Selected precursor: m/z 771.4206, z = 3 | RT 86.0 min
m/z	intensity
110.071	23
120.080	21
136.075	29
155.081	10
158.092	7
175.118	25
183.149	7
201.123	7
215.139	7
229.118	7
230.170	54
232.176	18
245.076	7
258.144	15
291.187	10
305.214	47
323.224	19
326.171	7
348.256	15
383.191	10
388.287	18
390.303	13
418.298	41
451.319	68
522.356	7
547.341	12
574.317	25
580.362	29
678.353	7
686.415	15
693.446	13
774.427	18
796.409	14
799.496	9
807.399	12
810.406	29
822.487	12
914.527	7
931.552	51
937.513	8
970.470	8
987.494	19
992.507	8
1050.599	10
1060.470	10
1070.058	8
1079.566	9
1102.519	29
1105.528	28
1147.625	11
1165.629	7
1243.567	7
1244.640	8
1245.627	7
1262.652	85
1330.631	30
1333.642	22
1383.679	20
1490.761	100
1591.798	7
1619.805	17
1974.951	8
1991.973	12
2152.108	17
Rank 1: [+304.2071]-IERLDTDDLDEIEK[+304.2071] - 0.99
Chemical formula: C87[13C]14H168N20[15N]4O36; Calculated mass: 2311.2404 Da; Precursor error: -0.2 ppm; Explained intensity: 54%; Backbone bonds with an ion: 10 of 13; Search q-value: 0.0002; Precursor neutral mass: 2311.240 Da; Order not fixed by the main ion series: R3-D5, T6-D7
Ion assignments: {"201.123": "internal-LD-CO", "229.118": "internal-LD", "245.076": "internal-DE", "305.214": "whole tag", "390.303": "a1", "418.298": "b1", "451.319": "y1", "547.341": "b2", "574.317": "b7++", "580.362": "y2", "686.415": "b3-NH3", "693.446": "y3", "796.409": "y11-H2O++", "799.496": "b4-NH3", "810.406": "b11++", "822.487": "y4", "914.527": "b5-NH3", "931.552": "b5", "937.513": "y5", "1050.599": "y6", "1147.625": "b7", "1165.629": "y7", "1244.640": "b8-H2O", "1245.627": "b8-NH3", "1262.652": "b8", "1490.761": "b10", "1591.798": "y11-H2O", "1619.805": "b11"}

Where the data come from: Organism of origin: Mus musculus. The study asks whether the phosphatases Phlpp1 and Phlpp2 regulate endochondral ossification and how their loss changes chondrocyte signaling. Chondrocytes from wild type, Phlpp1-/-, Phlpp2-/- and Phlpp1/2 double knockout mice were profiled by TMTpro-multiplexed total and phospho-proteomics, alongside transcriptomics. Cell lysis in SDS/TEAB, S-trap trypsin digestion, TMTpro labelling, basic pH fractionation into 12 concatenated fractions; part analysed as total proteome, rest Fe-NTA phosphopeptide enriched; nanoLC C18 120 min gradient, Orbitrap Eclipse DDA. Sample conditions: material: chondrocytes; extract: total protein (unenriched); fraction: 02. The proteins had been digested by trypsin.